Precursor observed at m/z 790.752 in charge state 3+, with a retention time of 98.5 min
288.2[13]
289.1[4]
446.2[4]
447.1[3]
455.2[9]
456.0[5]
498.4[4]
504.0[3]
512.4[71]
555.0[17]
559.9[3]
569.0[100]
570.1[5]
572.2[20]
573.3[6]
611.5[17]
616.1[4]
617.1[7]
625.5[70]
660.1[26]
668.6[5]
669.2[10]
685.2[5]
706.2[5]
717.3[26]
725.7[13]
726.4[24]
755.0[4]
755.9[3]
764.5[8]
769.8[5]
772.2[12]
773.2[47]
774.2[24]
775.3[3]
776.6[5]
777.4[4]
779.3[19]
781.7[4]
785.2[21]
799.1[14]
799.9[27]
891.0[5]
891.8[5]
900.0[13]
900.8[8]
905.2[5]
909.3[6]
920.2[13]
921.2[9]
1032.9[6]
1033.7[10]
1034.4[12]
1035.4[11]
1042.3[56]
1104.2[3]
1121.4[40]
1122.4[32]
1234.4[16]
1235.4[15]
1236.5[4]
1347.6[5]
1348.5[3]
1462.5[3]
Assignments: y2 at 288.2, y6 at 773.2, y7 at 920.2, y8 at 1034.4, y9 at 1121.4, y10 at 1234.4, y11 at 1347.6, y13^2 at 799.9, y15^2 at 900.0, b3 at 572.2, b4 at 685.2, b5 at 772.2, b6 at 909.3, b6^2 at 455.2, b7^2 at 512.4, b8^2 at 569.0, b9^2 at 625.5, b10^2 at 669.2, b11^2 at 726.4, b12^2 at 799.1, b16^2 at 1042.3, b16-18^2 at 1032.9, b10-18^2 or b10-17^2 at 660.1, b11-17^2 or b11-18^2 at 717.3, b3 iso1 at 573.3, y6 iso1 at 774.2, y7 iso1 at 921.2, y9 iso1 at 1122.4, y10 iso1 at 1235.4, y11 iso1 at 1348.5
Sequence: [TMT6plex]-NLDLSHNLISNFPWSDLR
ID confidence: 99%
Monoisotopic mass: 2369.2331 Da
Share of listed intensity explained: 76%
Protein: Immunoglobulin superfamily containing leucine-rich repeat protein 2 (Islr2, Q5RKR3)
Protein's organism: Mus musculus
Order not fixed by the main ion series: N1-D3, P13-D16, L17-R18

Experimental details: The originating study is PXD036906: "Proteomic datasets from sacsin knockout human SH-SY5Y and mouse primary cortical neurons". Taxonomy: Mus musculus. Cleaved with trypsin. The technique used to fragment the peptides was CID. Expect fragment mass errors of up to 0.5 m/z.